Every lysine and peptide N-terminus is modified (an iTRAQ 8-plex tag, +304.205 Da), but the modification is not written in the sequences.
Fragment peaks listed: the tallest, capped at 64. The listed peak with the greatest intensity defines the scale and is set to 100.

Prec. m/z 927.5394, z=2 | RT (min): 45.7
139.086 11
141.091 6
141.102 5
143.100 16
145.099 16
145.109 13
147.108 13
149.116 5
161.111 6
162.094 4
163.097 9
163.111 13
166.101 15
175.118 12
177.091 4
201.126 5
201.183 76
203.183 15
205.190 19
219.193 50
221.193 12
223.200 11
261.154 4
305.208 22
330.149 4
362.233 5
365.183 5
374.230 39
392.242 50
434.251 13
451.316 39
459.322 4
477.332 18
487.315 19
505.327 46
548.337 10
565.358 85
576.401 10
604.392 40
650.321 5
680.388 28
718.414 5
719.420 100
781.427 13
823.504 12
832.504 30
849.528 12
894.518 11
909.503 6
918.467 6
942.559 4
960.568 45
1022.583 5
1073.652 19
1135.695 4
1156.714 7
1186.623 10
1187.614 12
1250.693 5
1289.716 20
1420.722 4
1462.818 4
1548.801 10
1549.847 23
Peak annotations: 392.24 b(1); 451.32 y(1); 477.33 a(2); 487.32 b(2)-H2O; 505.33 b(2); 548.34 y(2)-NH3; 565.36 y(2); 576.40 a(3); 604.39 b(3); 680.39 y(3); 719.42 b(4); 781.43 y(4); 832.50 b(5); 894.52 y(5); 942.56 b(6)-H2O; 960.57 b(6); 1022.58 y(6); 1073.65 b(7); 1250.69 y(8); 1289.72 b(9); 1462.82 y(10)
Peptide candidates:
1. SLVDLQLTN[Deamidated]NK | confident, 99%
Mods: deamidation on N9
Theoretical neutral mass: 1853.0720 Da
Share of listed intensity explained: 52%
Cleavages seen: 10 of 10
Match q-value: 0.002
Protein match: Lumican (LUM, Q05443)
Order taken from the database: none

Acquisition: This sample is of Bos taurus origin. Sample details: material: serum; extract: abundant protein depletion (ProteoMiner), tryptic peptides. Cleaved with trypsin. Spectra were recorded on LTQ Orbitrap using HCD fragmentation.